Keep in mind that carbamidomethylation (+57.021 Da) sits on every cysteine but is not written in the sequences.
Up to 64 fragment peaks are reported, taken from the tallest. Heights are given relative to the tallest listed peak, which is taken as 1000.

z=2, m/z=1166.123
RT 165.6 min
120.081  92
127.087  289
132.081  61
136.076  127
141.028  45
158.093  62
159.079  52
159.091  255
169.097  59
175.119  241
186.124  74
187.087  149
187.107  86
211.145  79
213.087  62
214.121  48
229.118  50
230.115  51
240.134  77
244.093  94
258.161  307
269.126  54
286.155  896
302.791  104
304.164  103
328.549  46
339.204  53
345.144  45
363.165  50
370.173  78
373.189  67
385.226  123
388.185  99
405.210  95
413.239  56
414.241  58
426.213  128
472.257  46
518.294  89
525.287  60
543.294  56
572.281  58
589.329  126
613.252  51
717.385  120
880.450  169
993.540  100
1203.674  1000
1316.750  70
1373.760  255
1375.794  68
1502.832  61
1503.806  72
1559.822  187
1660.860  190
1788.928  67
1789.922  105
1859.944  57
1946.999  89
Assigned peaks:
175.119	y_1
304.164	y_2
405.210	y_3
518.294	y_4
589.329	y_5
717.385	y_6
880.450	y_7
993.540	y_8
1203.674	y_10
1316.750	y_11
1373.760	y_12
1502.832	y_13
1559.822	y_14
1660.860	y_15
1788.928	y_16
1946.999	y_18
286.155	b_2
385.226	b_3
472.257	b_4
543.294	b_5
158.093	y_1-NH3
388.185	y_3-NH3
525.287	b_5-H2O
258.161	a_2
169.097	internal VS-H2O
187.107	internal VS
211.145	internal IP
230.115	internal QT
244.093	internal GEG
363.165	internal YQA
373.189	internal WVS
136.076	immonium Y
159.091	immonium W
1789.922	y_16 M+1
Match: VWVSAQTGEGIPLLYQALTER - near certain, 99%
PTMs: none | Theoretical neutral mass: 2330.2270 Da | Share of listed intensity explained: 74% | Backbone bonds with an ion: 18 of 20 | Protein: GTPase HflX (hflX, B4F267) | Protein's organism: Proteus mirabilis | Measured neutral mass: 2330.231 Da

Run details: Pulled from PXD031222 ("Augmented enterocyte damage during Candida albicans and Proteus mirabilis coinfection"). Organisms in this study: Candida albicans and Proteus mirabilis HI4320. Enzymatic digestion was performed using trypsin. The mass spectrometer used for acquisition was Q Exactive HF.